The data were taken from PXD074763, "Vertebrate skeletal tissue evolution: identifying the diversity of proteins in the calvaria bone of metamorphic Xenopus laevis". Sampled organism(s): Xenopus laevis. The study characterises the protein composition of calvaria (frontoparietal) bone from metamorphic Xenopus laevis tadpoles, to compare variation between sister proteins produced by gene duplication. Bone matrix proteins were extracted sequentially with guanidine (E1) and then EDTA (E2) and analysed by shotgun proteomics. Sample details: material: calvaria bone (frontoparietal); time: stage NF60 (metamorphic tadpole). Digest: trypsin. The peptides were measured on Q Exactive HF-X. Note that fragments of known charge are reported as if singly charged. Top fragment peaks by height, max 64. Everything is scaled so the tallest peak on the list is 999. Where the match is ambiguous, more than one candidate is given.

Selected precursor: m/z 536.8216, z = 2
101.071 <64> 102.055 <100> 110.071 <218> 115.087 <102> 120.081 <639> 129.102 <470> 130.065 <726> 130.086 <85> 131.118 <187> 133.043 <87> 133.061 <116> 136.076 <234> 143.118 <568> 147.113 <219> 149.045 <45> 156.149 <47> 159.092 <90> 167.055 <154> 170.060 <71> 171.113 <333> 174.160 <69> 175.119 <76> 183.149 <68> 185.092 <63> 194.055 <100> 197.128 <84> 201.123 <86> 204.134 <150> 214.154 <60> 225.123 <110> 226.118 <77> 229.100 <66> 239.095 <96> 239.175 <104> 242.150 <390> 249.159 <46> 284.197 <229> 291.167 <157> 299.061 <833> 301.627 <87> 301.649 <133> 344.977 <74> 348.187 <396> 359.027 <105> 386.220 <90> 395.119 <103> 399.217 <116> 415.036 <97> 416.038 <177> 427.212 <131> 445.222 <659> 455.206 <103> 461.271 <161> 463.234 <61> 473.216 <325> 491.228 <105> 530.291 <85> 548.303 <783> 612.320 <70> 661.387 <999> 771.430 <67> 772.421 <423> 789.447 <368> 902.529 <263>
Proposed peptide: GLLQLSLGSGK (99%)
PTMs: none
Theoretical neutral mass: 1071.6288 Da
Matched intensity: 48%
Protein's organism: Xenopus laevis
Precursor neutral mass: 1071.629 Da
Order not shown by the fragments: G1-L2
Fragment ions:
661.387	y7
548.303	y6
143.118	a2
129.102	y1-H2O
772.421	y8-NH3
348.187	y4
242.150	internal-LQ
789.447	y8
171.113	b2
902.529	y9
284.197	b3
147.113	y1
461.271	y5
291.167	y3
204.134	y2
386.220	y8-H2O^2
201.123	internal-LS
130.086	y1-NH3
530.291	y6-H2O
771.430	y8-H2O
101.071	immonium Q
214.154	internal-LQ-CO